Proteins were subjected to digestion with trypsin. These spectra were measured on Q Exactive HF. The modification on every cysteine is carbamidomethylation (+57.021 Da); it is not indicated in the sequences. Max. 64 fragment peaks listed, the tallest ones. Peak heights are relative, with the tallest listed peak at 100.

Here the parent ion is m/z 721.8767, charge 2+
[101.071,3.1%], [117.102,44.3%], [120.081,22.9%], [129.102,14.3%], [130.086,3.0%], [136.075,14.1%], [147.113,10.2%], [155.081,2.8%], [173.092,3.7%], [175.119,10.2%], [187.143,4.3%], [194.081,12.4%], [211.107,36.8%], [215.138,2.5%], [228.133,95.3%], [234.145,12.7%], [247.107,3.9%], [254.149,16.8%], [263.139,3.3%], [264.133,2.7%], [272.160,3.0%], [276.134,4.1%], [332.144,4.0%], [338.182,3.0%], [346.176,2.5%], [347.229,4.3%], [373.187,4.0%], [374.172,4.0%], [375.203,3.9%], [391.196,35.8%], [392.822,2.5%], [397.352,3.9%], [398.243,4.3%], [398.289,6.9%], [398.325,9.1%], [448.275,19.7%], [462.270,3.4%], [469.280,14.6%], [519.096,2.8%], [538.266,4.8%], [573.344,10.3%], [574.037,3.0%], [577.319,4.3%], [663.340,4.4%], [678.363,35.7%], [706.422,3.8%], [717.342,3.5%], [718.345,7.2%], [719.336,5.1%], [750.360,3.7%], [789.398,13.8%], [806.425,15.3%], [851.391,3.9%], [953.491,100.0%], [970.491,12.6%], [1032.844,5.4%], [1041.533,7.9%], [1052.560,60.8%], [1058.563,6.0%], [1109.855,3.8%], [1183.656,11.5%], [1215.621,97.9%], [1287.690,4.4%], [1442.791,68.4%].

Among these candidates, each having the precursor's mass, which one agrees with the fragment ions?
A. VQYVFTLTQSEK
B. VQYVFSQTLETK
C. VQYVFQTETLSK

Which one? C, VQYVFQTETLSK. Ion matches (b and y): 7 for A, 7 for B and 12 for C.

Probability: 99%
Peak labels: 101.071 (imm(Q)), 120.081 (imm(F)), 129.102 (y(1)-H2O), 130.086 (y(1)-NH3), 136.075 (imm(Y)), 147.113 (y(1)), 187.143 (TL-CO internal), 211.107 (b(2)-NH3), 215.138 (TL internal), 228.133 (b(2)), 234.145 (y(2)), 263.139 (YV internal), 276.134 (FQ internal), 332.144 (TET internal), 347.229 (y(3)), 373.187 (b(3)-H2O), 374.172 (b(3)-NH3), 375.203 (VFQ internal), 391.196 (b(3)), 448.275 (y(4)), 538.266 (QYVF internal), 577.319 (y(5)), 663.340 (y(11)-H2O^2+), 678.363 (y(6)), 789.398 (y(7)-NH3), 806.425 (y(7)), 953.491 (y(8)), 1052.560 (y(9)), 1215.621 (y(10))